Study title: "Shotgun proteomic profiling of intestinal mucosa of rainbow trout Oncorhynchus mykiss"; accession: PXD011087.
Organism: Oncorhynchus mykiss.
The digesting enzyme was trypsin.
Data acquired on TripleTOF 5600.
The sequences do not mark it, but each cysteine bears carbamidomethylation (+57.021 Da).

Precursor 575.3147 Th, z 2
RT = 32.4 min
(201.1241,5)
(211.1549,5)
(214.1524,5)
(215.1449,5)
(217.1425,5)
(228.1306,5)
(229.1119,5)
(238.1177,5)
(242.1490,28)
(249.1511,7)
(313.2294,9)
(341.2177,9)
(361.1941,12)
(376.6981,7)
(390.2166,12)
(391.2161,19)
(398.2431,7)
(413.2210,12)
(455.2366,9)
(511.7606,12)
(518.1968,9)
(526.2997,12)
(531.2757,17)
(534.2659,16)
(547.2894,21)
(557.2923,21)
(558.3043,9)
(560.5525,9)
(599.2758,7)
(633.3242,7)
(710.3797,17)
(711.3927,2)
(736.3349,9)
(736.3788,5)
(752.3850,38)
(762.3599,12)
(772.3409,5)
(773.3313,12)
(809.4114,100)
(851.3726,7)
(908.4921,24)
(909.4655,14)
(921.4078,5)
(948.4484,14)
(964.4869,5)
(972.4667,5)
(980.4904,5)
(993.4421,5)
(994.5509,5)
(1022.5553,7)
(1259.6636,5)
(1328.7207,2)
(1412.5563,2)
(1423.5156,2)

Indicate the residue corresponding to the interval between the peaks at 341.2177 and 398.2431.
The match is glycine (G): gap 57.0254, residue mass 57.0215.

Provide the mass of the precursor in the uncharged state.
1148.615 Da [(m/z − 1.00728) × 2].

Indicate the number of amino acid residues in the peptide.
The peptide is 11 residues long.

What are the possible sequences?
AGIVGPELHEK
Chance of being right: 0.99

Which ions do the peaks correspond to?
a3+	214.1524
b3+	242.1490
b4+	341.2177
y6++	376.6981
b5+	398.2431
y3+	413.2210
y4+	526.2997
y10-NH3++	531.2757
y6+	752.3850
y7+	809.4114
y8+	908.4921

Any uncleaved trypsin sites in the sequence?
Missed cleavages: none.

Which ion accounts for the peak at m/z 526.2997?
At m/z 526.2997: y4+, corresponding to the last 4 residues (LHEK), charge 1+.

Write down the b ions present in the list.
b3, b4 and b5.